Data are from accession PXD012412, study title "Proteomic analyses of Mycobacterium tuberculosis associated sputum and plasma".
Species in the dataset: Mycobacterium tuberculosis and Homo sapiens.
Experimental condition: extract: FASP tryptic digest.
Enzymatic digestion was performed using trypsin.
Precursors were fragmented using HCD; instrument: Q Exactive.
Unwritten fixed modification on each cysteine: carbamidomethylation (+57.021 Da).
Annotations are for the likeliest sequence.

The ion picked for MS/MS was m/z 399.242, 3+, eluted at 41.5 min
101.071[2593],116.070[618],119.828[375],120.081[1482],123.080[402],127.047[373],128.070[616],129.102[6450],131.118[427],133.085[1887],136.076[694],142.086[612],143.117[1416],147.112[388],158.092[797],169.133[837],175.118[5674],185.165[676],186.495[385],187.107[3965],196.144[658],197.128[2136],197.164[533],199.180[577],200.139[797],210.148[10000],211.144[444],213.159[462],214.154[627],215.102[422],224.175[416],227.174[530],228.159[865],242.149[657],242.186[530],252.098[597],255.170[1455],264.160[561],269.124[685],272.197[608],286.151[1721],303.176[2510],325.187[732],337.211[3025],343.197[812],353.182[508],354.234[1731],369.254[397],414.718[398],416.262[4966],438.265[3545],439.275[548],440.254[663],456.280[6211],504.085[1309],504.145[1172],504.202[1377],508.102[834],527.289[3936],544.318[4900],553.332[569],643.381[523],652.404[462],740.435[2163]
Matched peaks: y1 +R = 175.12, y2 +Q = 303.18, y3 +L = 416.26, y4 +Q = 544.32, y5 +V = 643.38, y6 +P = 740.44, b2 +DV = 215.10, b3 +K = 343.20, b4 +L = 456.28, b5 +P = 553.33, b6 +V = 652.40, y1-NH3 = 158.09, y2-NH3 = 286.15, y4-NH3 = 527.29, b3-H2O = 325.19, b4-H2O = 438.27, a2 = 187.11, int. PV-CO = 169.13, int. PV = 197.13, int. LP = 211.14, int. QL-CO = 214.15, int. QL = 242.15, int. KL = 242.19, Imm-Q = 101.07
Best match: DVKLPVQLQR (confident)
PTMs: none; Elemental formula: C53H94N16O15; Monoisotopic mass: 1194.7085 Da; Share of listed intensity explained: 52%; Taxon: Homo sapiens